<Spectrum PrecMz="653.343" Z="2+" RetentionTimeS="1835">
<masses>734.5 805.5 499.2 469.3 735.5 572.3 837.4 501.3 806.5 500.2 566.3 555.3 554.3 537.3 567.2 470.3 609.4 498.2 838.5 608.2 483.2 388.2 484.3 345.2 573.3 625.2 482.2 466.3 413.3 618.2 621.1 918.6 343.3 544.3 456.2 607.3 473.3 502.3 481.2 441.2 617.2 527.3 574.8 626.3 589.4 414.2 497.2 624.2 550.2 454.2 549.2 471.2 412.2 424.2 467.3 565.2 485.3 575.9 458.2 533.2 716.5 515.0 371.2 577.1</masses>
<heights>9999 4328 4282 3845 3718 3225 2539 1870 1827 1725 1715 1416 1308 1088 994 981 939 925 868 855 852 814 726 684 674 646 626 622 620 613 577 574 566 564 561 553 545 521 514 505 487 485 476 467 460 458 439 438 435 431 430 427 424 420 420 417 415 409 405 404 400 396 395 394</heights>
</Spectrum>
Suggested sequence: ASNDIAPPAPPQK (very high, 99%)
Modified residues: none | Calculated mass: 1304.6725 Da | Organism: Trypanosoma cruzi | Neutral mass: 1304.671 Da | Stretches of unproven order: A1-D4, P7-A9, P10-K13
Explained peaks: 469.3 y(4); 734.5 y(7); 805.5 y(8); 918.6 y(9); 388.2 b(4); 501.3 b(5); 572.3 b(6); 837.4 b(9); 371.2 b(4)-NH3; 483.2 b(5)-H2O; 554.3 b(6)-H2O; 555.3 b(6)-NH3; 473.3 a(5); 544.3 a(6); 470.3 y(4) 13C; 502.3 b(5) 13C; 573.3 b(6) 13C; 735.5 y(7) 13C; 806.5 y(8) 13C; 838.5 b(9) 13C

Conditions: The sample derives from Trypanosoma cruzi Dm28c. Conditions of this sample: strain: Dm28c; treatment: pull-down bait TceIF4AIII. Peptides were produced with trypsin as the protease. The peptides were measured on LTQ Orbitrap XL ETD. Fragment masses are of low resolution, good to about 0.5 m/z.